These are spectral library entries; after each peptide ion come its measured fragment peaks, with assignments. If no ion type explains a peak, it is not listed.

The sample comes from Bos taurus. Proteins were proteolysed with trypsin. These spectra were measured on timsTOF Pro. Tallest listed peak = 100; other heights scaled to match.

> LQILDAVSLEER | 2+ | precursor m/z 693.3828
242.15 41 b2
304.16 12 y2
470.26 14 internal QILD
546.29 13 y4
564.30 16 y10-NH3(2+)
633.32 76 y5
637.36 13 b6-NH3
684.38 14 parent-H2O(2+)
732.39 17 y6
803.42 58 y7
918.45 68 y8
1031.54 93 y9
1144.62 100 y10
Confidence: 99%

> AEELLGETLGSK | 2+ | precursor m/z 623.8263
201.09 4 b2
330.13 19 b3
404.25 7 y4
443.21 18 b4
505.29 6 y5
634.33 4 y6
673.35 6 y7-H2O
691.36 100 y7
804.44 65 y8
917.52 19 y9
1028.55 4 y10-H2O
1029.55 5 y10-NH3
1046.57 26 y10
Confidence: 99%

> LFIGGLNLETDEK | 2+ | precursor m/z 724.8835
261.16 13 b2
341.22 6 internal LNL
601.37 5 b6
621.27 10 y5
734.35 11 y6
848.39 23 y7
961.48 10 y8
1018.50 33 y9
1075.52 100 y10
1188.61 33 y11
Confidence: 99%

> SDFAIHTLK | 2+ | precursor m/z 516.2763
239.11 8 internal HT
251.15 3 internal IH
322.18 9 internal AIH
350.14 13 b3
352.19 12 internal IHT
361.24 22 y3
465.28 4 internal IHTL
480.29 24 y4-H2O
498.30 64 y4
593.37 15 y5-H2O
611.38 57 y5
664.41 8 y6-H2O
665.39 4 y6-NH3
671.32 4 b6
682.42 100 y6
754.34 12 b7-H2O
772.36 4 b7
829.49 66 y7
944.52 9 y8
Confidence: 99%